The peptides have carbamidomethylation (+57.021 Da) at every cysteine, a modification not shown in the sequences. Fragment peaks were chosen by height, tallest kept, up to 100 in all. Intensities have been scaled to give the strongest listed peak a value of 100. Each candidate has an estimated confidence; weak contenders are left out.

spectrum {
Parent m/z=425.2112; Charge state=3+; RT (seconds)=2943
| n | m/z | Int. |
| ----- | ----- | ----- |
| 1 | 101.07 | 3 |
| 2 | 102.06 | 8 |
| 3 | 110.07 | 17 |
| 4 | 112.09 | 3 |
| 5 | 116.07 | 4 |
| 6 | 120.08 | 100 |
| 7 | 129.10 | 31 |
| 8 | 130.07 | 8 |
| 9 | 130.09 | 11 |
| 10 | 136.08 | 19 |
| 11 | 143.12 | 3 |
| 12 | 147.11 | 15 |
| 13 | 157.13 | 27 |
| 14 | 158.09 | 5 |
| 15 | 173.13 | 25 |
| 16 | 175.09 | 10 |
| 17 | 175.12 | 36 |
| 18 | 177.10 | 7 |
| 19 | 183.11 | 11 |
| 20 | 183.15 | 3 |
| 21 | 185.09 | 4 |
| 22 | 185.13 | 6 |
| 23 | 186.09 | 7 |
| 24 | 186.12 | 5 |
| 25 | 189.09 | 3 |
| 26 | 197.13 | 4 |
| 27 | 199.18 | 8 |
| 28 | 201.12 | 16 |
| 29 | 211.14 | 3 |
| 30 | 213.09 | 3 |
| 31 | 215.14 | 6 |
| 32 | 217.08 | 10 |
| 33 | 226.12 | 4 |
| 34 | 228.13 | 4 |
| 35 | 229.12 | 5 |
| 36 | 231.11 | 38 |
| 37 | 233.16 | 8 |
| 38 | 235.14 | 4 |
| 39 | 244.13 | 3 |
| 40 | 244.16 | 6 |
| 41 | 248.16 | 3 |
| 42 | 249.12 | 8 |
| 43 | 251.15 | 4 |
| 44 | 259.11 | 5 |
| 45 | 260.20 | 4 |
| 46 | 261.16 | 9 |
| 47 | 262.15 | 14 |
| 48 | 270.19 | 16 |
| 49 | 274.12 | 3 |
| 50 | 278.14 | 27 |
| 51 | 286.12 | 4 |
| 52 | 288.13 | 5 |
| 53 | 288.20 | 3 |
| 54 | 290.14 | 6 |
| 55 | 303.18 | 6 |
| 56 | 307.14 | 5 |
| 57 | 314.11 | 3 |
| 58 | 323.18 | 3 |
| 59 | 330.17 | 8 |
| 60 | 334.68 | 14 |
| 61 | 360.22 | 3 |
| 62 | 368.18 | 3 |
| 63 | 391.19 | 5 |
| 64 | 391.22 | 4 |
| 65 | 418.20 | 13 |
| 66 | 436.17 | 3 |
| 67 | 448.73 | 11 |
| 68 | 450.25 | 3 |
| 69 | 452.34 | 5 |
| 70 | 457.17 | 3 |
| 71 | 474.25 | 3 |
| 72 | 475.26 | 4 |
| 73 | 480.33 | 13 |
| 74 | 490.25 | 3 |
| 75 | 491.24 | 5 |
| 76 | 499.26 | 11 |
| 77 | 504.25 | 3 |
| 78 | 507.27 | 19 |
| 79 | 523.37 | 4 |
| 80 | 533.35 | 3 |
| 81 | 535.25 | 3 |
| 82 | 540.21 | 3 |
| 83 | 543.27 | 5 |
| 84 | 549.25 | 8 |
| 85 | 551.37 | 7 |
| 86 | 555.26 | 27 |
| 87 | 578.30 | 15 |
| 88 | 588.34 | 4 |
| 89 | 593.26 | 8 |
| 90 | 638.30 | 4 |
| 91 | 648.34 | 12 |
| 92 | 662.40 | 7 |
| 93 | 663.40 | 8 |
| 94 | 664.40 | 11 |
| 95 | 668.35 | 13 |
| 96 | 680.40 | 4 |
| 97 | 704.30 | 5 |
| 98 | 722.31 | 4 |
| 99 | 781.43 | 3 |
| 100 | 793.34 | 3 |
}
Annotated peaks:
Q immonium: 101.07
a1: 102.06
H immonium: 110.07
R-NH3 immonium: 112.09
F immonium: 120.08
y1-NH3: 158.09
y1: 175.12
a2: 249.12
b2-H2O: 259.11
y4²⁺: 278.14
y2: 290.14
internal TDL: 330.17
y5²⁺: 334.68
y6²⁺: 391.22
y3: 418.20
y7²⁺: 448.73
y8-H2O²⁺: 490.25
y8²⁺: 499.26
y4: 555.26
y5: 668.35
y6: 781.43
Ranked matches:
* EFTDLLHQDR (secure)
Modified residues: none
Bond coverage: 8 of 9
Protein: Transcription factor AP-2 gamma (Tfap2c, Q61312)
Protein positions: 360-369
Neutral mass: 1272.612 Da
Order not shown by the fragments: E1-F2

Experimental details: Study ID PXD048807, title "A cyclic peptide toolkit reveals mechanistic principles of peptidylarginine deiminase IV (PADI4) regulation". Organism: Mus musculus. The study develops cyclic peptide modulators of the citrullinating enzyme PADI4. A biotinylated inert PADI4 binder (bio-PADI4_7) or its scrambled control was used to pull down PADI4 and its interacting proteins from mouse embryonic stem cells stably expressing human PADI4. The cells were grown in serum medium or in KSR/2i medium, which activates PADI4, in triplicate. Sample details: strain: E14 mouse embryonic stem cells; material: cell lysate; genotype: stable expression of human PADI4; extract: cyclic peptide pull-down. Proteins were subjected to digestion with trypsin. Mass spectrometer: Q Exactive. Fragmentation method: HCD.